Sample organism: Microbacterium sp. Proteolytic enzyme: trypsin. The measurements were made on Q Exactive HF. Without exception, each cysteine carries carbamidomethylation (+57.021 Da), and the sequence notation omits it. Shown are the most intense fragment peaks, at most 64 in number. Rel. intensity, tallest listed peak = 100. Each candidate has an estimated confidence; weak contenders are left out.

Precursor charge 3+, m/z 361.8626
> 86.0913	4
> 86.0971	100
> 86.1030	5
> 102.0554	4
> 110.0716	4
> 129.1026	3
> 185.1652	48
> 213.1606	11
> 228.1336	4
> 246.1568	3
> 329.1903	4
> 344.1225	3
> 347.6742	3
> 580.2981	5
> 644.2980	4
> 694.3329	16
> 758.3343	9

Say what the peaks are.
ion	m/z
y2	246.1568
y5	644.2980
y6	758.3343
b2	213.1606
y3-CH4SO	329.1903
y5-CH4SO	580.2981
y6-CH4SO	694.3329
a2	185.1652
IN internal	228.1336
immonium L/I	86.0971
immonium H	110.0716

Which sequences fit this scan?
IVINNHM(+15.99)AR
Confidence: high, 98%

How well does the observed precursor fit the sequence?
Theoretical m/z = 361.8624, thus error = +0.4 ppm.

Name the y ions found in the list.
y2, y5 and y6.

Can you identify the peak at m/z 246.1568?
Peak at m/z 246.1568, assigned y2: the last 2 residues (AR), charge 1+.